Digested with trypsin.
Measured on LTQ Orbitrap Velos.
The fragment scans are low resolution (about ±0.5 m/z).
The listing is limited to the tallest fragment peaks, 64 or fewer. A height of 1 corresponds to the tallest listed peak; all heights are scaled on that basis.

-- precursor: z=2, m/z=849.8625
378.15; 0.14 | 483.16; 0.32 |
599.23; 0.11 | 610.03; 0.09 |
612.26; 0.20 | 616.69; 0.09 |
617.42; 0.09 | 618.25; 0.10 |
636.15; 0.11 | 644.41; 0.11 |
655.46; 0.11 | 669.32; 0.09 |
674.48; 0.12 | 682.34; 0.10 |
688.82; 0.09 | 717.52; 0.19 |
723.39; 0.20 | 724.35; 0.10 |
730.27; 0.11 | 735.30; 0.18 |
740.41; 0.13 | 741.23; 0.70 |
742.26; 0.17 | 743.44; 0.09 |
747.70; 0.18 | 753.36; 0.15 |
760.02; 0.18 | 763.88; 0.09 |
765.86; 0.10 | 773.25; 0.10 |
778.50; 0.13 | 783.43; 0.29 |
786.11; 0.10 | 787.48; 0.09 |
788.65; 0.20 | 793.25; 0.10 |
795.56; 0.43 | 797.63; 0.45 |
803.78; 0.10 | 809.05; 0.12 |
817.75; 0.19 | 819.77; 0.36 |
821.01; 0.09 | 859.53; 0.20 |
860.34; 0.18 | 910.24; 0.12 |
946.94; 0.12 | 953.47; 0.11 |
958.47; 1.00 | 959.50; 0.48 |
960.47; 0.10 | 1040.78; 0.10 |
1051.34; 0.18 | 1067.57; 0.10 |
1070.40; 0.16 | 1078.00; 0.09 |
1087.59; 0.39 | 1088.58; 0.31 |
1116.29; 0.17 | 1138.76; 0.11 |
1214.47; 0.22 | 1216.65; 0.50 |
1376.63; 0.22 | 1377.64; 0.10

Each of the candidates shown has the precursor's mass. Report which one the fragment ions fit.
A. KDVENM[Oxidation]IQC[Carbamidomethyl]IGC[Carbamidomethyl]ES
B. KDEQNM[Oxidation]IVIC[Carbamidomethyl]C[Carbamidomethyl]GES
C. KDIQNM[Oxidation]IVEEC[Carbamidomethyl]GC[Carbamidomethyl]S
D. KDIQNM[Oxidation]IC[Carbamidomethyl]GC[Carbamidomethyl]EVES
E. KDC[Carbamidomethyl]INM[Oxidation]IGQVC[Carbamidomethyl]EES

C: KDIQNM[Oxidation]IVEEC[Carbamidomethyl]GC[Carbamidomethyl]S.

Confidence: confident, 99%
Marked peaks:
  483.16 y4
  612.26 y5
  741.23 y6
  953.47 y8
  1214.47 y10
  599.23 b5
  859.53 b7
  958.47 b8
  1087.59 b9
  1216.65 b10
  1376.63 b11
  797.63 b13^2
  742.26 y6 isotope
  959.50 b8 isotope
  1088.58 b9 isotope
  1377.64 b11 isotope